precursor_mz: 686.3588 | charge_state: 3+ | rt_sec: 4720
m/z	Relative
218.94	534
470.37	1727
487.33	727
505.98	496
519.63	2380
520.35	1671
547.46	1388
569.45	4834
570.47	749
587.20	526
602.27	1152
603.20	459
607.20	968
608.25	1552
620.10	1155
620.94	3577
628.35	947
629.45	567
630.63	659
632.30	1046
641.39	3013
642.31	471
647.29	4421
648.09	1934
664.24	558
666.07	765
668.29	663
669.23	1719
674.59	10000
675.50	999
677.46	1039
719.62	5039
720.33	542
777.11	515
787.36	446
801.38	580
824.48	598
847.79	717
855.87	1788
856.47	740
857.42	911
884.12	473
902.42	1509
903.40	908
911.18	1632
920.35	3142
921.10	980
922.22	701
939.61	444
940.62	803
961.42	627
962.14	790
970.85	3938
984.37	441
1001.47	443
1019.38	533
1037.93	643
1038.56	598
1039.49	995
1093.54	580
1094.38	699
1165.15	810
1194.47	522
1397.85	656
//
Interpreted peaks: 719.62: b12++, 569.45: b9++, 970.85: b17++, 920.35: y9, 855.87: b15++, 470.37: b7++, 911.18: b16-H2O++, 902.42: y9-H2O, 620.10: y6, 602.27: y6-H2O, 628.35: b4, 903.40: y9-H2O 13C, 487.33: y5-H2O, 824.48: b6, 1038.56: b8, 218.94: y2, 1019.38: y10, 777.11: b13++, 787.36: y8-H2O, 939.61: b7, 1001.47: y10-H2O
Hits:
1. [TMT6plex]-GLVEPVDVVDNADGTQTV (0.90)
Modified residues: a TMT 6/10/11-plex tag on the N-terminus | Molecular formula: C85[13C]4H146N21[15N]O33 | Theoretical neutral mass: 2056.0527 Da | Precursor error: +0.9 ppm | Share of listed intensity explained: 37% | From protein: Filamin-A (FLNA, P21333) | Location: 1492-1509 | Protein's organism: Homo sapiens | Precursor neutral mass: 2056.055 Da | Peptide ends: one end was not made by the enzyme

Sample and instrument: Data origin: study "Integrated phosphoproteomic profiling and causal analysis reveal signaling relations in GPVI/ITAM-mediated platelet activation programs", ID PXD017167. Source species: Homo sapiens. Platelet lysis in deoxycholate, trypsin digestion, anti-pTyr immunoaffinity enrichment then TiO2 phosphopeptide enrichment, TMT 10-plex labeling, 2D reversed-phase LC-MS/MS (SPS-MS3) on Orbitrap Fusion. Protease used: trypsin. Recorded with CID fragmentation (instrument: Orbitrap Fusion ETD). The fragment scans are low resolution (about ±0.5 m/z).